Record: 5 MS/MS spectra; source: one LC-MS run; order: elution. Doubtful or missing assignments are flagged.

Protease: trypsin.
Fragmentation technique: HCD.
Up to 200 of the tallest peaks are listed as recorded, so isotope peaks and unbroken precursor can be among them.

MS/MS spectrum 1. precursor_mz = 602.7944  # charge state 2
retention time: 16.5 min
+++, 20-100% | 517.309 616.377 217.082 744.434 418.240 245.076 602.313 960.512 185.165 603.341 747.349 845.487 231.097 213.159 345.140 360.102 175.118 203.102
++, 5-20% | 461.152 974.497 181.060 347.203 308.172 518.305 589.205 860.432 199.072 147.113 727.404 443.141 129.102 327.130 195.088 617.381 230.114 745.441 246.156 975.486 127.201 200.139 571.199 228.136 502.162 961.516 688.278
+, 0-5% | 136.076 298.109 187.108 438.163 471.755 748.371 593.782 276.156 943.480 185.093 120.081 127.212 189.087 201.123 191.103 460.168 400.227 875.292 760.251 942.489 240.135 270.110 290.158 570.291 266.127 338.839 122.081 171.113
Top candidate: DEDTQVVATAR, 99%
Peak assignments: y1 = 175.118; y2 = 246.156; y3 = 347.203; y4 = 418.240; y5 = 517.309; y6 = 616.377; y7 = 744.434; y8 = 845.487; y9 = 960.512; b2 = 245.076; b3 = 360.102; b4 = 461.152; b5 = 589.205; b6 = 688.278; y4-H2O = 400.227; y7-NH3 = 727.404; y9-H2O = 942.489; y9-NH3 = 943.480; y9-H2O++ = 471.755; b4-H2O = 443.141; b5-H2O = 571.199; a2 = 217.082; precursor-H2O++ = 593.782; int VA = 171.113; int QV-CO = 200.139; int QV = 228.136; int TQ = 230.114; int DTQ-H2O = 327.130; int DTQ = 345.140; y6 isotope = 617.381; y7 isotope = 745.441; y9 isotope = 961.516

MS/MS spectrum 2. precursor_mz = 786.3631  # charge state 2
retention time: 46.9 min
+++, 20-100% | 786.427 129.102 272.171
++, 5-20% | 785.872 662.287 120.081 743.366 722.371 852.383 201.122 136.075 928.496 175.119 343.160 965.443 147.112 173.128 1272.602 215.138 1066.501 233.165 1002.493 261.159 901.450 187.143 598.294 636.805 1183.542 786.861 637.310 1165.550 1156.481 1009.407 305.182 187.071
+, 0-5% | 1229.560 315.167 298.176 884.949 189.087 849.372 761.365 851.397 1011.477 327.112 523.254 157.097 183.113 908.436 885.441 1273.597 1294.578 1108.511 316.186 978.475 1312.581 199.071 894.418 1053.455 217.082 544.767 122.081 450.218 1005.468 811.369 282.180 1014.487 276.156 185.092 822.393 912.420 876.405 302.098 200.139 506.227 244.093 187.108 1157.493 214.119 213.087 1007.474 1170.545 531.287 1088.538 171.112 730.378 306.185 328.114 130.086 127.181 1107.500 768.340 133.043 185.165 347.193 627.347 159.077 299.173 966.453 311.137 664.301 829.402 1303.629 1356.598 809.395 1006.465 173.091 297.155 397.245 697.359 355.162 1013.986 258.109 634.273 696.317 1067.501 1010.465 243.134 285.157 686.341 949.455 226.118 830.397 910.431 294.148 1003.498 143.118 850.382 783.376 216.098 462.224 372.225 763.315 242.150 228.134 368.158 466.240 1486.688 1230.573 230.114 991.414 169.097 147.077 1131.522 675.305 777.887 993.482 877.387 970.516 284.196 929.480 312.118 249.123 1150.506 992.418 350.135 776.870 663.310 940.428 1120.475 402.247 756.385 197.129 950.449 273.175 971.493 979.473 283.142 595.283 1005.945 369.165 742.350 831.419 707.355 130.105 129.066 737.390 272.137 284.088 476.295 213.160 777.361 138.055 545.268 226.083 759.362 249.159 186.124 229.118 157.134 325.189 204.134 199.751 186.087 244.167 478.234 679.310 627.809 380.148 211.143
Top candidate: unidentified

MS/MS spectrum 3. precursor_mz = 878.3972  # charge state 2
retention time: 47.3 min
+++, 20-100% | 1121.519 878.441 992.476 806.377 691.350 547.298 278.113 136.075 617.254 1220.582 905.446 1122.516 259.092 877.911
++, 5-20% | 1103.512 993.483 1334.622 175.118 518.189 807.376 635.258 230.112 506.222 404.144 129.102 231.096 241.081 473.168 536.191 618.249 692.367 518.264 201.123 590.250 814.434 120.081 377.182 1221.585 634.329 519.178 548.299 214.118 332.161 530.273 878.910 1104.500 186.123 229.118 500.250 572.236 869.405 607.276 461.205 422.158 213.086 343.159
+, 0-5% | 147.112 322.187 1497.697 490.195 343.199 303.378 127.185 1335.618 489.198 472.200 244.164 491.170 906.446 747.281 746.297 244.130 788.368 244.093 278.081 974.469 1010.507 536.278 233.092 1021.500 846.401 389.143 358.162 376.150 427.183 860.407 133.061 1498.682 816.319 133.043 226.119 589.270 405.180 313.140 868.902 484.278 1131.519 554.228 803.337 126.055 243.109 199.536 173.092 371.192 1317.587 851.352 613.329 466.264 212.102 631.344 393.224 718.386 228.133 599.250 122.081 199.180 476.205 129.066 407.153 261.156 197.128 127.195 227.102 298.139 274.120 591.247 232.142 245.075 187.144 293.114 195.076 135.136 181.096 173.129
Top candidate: EEYNVESVDGSPGAFR, 99%
Peak assignments: y1 = 175.118; y2 = 322.187; y3 = 393.224; y5 = 547.298; y6 = 634.329; y7 = 691.350; y8 = 806.377; y9 = 905.446; y10 = 992.476; y11 = 1121.519; y12 = 1220.582; y13 = 1334.622; y14 = 1497.697; b2 = 259.092; b3 = 422.158; y5-NH3 = 530.273; y8-H2O = 788.368; y10-H2O = 974.469; y11-H2O = 1103.512; y11-NH3 = 1104.500; b2-H2O = 241.081; b3-H2O = 404.144; b4-H2O = 518.189; b5-H2O = 617.254; b6-H2O = 746.297; b6-NH3 = 747.281; a2 = 231.096; int GA = 129.066; int NV-CO = 186.123; int VE-CO = 201.123; int NV = 214.118; int PGA = 226.119; int VE = 229.118; int YN = 278.113; int EY = 293.114; int NVE = 343.159; int YNV = 377.182; int EYN-H2O = 389.143; int EYN = 407.153; int EYNV = 506.222; immonium F = 120.081; immonium Y = 136.075; y5 isotope = 548.299; y8 isotope = 807.376; y9 isotope = 906.446; y10 isotope = 993.483; y11 isotope = 1122.516; y12 isotope = 1221.585; y13 isotope = 1335.618

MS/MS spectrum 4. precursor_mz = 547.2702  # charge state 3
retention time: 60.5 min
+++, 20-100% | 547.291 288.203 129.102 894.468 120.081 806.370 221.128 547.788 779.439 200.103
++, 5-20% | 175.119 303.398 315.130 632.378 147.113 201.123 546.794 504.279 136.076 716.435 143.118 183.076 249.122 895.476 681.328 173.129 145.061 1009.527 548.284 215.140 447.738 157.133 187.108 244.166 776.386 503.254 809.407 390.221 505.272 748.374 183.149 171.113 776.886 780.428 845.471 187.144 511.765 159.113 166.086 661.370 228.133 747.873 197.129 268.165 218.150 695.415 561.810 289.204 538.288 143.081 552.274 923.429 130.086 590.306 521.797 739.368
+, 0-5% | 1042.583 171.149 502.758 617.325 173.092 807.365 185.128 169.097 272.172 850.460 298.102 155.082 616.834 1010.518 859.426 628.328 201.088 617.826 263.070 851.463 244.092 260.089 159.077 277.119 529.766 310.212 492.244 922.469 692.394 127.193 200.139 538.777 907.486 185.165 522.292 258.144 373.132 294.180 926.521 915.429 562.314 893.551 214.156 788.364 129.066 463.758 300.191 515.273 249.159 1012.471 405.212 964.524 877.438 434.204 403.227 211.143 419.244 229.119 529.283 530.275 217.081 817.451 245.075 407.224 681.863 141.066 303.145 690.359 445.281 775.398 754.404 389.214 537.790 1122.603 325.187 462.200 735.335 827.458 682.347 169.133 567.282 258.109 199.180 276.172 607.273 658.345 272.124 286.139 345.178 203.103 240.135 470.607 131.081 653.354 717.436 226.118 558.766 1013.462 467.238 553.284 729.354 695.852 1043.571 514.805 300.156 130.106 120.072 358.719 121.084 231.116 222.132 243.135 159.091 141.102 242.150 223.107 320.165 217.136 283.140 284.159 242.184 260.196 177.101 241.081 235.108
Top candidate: SGDEQISLKEYVDR isolated at M+1, 90%
Peak assignments: y1 = 175.119; y3 = 389.214; y4 = 552.274; y5 = 681.328; y6 = 809.407; y6++ = 405.212; y8 = 1009.527; y8++ = 505.272; y9 = 1122.603; y9++ = 561.810; y11++ = 690.359; y12++ = 747.873; y13++ = 776.386; b2 = 145.061; b3 = 260.089; y10-H2O++ = 616.834; y10-NH3++ = 617.325; y12-NH3++ = 739.368; immonium Y = 136.076; y9++ isotope = 562.314; y10-NH3++ isotope = 617.826; y12++ isotope = 748.374; y13++ isotope = 776.886

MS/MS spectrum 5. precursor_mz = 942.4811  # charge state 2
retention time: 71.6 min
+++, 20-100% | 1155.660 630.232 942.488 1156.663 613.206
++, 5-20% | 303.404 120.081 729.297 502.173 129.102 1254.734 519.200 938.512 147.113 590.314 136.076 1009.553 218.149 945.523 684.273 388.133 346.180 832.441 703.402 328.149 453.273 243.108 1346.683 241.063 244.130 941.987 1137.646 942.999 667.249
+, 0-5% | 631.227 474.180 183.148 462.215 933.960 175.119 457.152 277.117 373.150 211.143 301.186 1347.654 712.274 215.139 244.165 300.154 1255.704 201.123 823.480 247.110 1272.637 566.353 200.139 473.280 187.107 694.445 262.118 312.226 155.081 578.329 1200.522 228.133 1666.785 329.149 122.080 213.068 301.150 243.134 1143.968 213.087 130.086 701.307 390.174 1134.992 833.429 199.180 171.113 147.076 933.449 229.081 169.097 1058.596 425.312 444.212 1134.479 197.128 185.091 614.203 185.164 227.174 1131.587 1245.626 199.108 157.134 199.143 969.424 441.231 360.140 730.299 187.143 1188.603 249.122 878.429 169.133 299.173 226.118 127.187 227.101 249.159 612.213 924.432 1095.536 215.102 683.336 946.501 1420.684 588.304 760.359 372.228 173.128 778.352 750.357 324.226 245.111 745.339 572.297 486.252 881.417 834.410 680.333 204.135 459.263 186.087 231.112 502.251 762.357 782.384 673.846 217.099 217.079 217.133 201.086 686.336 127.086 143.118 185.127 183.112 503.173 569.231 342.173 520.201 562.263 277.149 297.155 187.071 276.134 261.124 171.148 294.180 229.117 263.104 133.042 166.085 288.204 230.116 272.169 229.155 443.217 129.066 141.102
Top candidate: C[Pyro-carbamidomethyl]PFNQVPILEIKEDAK, 75% or anything else, 25%
Peak assignments: y1 = 147.113; y2 = 218.149; y4 = 462.215; y5 = 590.314; y6 = 703.402; y7 = 832.441; y8 = 945.523; y9 = 1058.596; y10 = 1155.660; y10++ = 578.329; y11 = 1254.734; b2 = 241.063; b3 = 388.133; b4 = 502.173; b5 = 630.232; b6 = 729.297; b14 = 1666.785; y1-H2O = 129.102; y1-NH3 = 130.086; y2-H2O = 200.139; y2-NH3 = 201.123; y4-H2O = 444.212; y5-H2O = 572.297; y10-H2O = 1137.646; b5-H2O = 612.213; b5-NH3 = 613.206; b6-NH3 = 712.274; a2 = 213.068; a3 = 360.140; a4 = 474.180; a6 = 701.307; precursor-NH3++ = 933.960; int VP-CO = 169.133; int PI-CO = 183.148; int DA = 187.071; int VP = 197.128; int IL-CO = 199.180; int PI = 211.143; int LE-CO = 215.139; int IL = 227.174; int QV = 228.133; int NQ = 243.108; int LE = 243.134; int FN = 262.118; int PIL = 324.226; int FNQ = 390.174; int PILE = 453.273; int IKED = 486.252; int PILEI = 566.353; int PILEIK = 694.445; immonium F = 120.081; b4 isotope = 503.173; b6 isotope = 730.299; y10 isotope = 1156.663